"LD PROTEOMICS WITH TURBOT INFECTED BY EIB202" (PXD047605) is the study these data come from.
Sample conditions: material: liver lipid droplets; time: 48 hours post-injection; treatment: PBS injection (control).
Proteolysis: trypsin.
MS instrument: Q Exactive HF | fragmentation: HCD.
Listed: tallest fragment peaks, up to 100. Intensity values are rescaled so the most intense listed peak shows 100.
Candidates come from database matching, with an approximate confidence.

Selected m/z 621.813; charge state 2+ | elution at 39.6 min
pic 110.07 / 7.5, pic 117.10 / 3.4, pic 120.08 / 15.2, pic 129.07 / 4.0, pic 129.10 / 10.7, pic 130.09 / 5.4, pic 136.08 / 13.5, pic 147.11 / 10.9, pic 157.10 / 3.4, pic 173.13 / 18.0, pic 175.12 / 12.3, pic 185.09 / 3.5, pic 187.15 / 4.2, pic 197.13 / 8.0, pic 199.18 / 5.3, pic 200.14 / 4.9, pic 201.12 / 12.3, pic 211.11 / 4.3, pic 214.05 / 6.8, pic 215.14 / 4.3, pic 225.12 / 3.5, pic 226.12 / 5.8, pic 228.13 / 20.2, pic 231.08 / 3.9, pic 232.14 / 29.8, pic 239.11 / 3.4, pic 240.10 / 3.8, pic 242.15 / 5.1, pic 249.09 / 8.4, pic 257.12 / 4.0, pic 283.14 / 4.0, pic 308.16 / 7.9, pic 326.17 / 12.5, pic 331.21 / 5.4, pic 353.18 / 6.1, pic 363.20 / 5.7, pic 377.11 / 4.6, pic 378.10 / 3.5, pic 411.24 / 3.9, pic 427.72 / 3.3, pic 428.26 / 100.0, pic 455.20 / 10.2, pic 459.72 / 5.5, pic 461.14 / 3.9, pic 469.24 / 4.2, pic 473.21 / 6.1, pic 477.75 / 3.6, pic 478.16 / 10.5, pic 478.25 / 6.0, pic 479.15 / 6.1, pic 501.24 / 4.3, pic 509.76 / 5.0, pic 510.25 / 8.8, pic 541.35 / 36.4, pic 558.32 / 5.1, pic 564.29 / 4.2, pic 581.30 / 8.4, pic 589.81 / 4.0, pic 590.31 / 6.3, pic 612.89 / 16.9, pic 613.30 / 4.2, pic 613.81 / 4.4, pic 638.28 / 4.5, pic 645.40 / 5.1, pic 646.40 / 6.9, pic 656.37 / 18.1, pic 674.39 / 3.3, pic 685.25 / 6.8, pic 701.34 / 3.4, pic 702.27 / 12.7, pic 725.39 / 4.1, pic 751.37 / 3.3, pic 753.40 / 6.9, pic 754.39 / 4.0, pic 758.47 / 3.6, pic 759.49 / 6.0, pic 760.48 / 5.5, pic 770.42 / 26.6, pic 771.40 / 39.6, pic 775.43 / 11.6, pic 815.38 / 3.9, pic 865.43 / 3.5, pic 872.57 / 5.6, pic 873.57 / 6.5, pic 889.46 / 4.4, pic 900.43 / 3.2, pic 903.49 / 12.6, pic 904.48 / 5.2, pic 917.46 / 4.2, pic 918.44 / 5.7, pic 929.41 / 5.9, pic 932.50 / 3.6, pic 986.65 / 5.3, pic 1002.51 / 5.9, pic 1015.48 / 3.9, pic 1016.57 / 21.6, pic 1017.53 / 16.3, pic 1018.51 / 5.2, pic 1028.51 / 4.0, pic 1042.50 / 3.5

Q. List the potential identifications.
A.
* (pyro)-QITM(ox)NDLPVGR 99%

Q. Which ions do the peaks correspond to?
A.
mz,ion
175.12,y1
232.14,y2
331.21,y3
428.26,y4
541.35,y5
656.37,y6
770.42,y7
917.46,y8
1018.51,y9
509.76,y9++
225.12,b2
326.17,b3
473.21,b4
702.27,b6
411.24,y4-NH3
753.40,y7-NH3
900.43,y8-NH3
477.75,y9-CH4SO++
501.24,y9-NH3++
308.16,b3-H2O
455.20,b4-H2O
638.28,b6-CH4SO
685.25,b6-NH3
197.13,a2
589.81,precursor-CH4SO++
613.30,precursor-NH3++
377.11,int(M(ox)ND)
478.16,int(TM(ox)ND)